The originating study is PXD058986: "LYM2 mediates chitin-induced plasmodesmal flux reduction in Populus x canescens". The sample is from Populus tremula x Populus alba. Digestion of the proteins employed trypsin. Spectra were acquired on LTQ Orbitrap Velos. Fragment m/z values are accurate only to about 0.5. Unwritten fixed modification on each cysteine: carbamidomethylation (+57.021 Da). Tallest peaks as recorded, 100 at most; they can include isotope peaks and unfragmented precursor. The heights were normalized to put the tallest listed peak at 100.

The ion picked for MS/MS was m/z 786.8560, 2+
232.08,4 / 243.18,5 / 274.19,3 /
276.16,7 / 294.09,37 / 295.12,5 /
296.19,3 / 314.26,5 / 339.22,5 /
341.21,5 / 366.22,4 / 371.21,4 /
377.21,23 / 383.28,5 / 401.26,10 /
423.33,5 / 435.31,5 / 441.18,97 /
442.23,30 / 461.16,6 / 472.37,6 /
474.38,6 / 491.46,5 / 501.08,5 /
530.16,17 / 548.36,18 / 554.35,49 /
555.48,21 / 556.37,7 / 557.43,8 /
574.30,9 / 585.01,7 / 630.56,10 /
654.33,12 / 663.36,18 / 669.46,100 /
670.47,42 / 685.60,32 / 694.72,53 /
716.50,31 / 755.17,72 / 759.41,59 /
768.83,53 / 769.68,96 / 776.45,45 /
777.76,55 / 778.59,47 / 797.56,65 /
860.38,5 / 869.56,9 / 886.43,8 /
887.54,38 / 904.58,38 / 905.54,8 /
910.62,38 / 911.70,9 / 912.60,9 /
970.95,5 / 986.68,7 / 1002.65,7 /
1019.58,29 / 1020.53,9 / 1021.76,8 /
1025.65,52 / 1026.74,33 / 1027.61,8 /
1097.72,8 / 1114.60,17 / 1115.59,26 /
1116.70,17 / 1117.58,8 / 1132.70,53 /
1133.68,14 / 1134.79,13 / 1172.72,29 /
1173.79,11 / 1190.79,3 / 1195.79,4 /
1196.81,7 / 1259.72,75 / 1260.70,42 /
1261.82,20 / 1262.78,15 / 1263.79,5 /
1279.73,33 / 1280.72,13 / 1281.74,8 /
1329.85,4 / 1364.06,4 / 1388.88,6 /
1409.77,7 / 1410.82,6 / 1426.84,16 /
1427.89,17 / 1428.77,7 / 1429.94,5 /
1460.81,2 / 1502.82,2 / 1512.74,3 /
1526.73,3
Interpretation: ANQSM(ox)DIQDLFM(ox)K, 0.99
Mods: oxidation on M5 and oxidation on M12
Elemental formula: C65H105N17O24S2
Calculated mass: 1571.6960 Da
Precursor mass error: +0.9 ppm
Explained intensity: 67%
Backbone bonds with an ion: 11 of 12
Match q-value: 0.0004
Precursor neutral mass: 1571.697 Da
Order not shown by the fragments: A1-N2
Fragment annotation:
| m/z | ion |
|---|---|
| 294.09 | y2 |
| 314.26 | b3 |
| 383.28 | b4-H2O |
| 401.26 | b4 |
| 423.33 | y3-H2O |
| 441.18 | y3 |
| 442.23 | y3 M+1 |
| 548.36 | b5 |
| 554.35 | y4 |
| 555.48 | y4 M+1 |
| 630.56 | y10++ |
| 663.36 | b6 |
| 669.46 | y5 |
| 670.47 | y5 M+1 |
| 694.72 | y11++ |
| 759.41 | b7-NH3 |
| 776.45 | b7 |
| 777.76 | p-H2O++ |
| 797.56 | y6 |
| 886.43 | b8-H2O |
| 887.54 | b8-NH3 |
| 904.58 | b8 |
| 905.54 | b8 M+1 |
| 910.62 | y7 |
| 911.70 | y7 M+1 |
| 1002.65 | b9-NH3 |
| 1019.58 | b9 |
| 1020.53 | b9 M+1 |
| 1025.65 | y8 |
| 1026.74 | y8 M+1 |
| 1114.60 | b10-H2O |
| 1115.59 | b10-NH3 |
| 1116.70 | b10-NH3 M+1 |
| 1132.70 | b10 |
| 1133.68 | b10 M+1 |
| 1172.72 | y9 |
| 1173.79 | y9 M+1 |
| 1259.72 | y10 |
| 1260.70 | y10 M+1 |
| 1279.73 | b11 |
| 1280.72 | b11 M+1 |
| 1409.77 | b12-NH3 |
| 1410.82 | b12-NH3 M+1 |
| 1426.84 | b12 |
| 1427.89 | b12 M+1 |